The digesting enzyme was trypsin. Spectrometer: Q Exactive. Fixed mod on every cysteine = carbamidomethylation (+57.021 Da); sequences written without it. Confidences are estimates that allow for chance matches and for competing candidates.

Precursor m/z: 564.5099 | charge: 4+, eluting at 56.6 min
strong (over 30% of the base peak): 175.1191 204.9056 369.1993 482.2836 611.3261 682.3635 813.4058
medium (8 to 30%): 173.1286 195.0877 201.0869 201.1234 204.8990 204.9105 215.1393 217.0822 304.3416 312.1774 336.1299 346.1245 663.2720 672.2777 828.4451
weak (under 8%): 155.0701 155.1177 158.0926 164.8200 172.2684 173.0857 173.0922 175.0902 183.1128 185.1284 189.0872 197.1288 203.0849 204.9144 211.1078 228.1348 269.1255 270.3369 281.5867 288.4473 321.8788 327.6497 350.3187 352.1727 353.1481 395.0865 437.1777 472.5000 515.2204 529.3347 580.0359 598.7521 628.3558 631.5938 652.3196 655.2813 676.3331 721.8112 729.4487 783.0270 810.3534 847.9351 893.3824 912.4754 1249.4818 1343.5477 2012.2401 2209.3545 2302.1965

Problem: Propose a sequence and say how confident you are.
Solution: ESHTFAHTSSEEVMAELGHR - secure

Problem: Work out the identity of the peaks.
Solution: y6 (682.3635), y3 (369.1993), y4 (482.2836), y1 (175.1191), y5 (611.3261), y7 (813.4058), y2 (312.1774), b3-H2O (336.1299), int. SEE (346.1245), b12^2 (672.2777), b2 (217.0822), int. AE (201.0869), b12-H2O^2 (663.2720), int. GH (195.0877), a2 (189.0872), int. MA (203.0849), b11-H2O^2 (598.7521), b12 (1343.5477), b7 (810.3534), int. AE-CO (173.0922), b4-H2O (437.1777), int. MA-CO (175.0902), b13^2 (721.8112), b6-H2O (655.2813), y1-NH3 (158.0926), y3-NH3 (352.1727), y8 (912.4754), b8-H2O (893.3824)

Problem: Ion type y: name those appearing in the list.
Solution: y1, y2, y3, y4, y5, y6, y7 and y8.

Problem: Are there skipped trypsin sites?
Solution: The peptide contains none.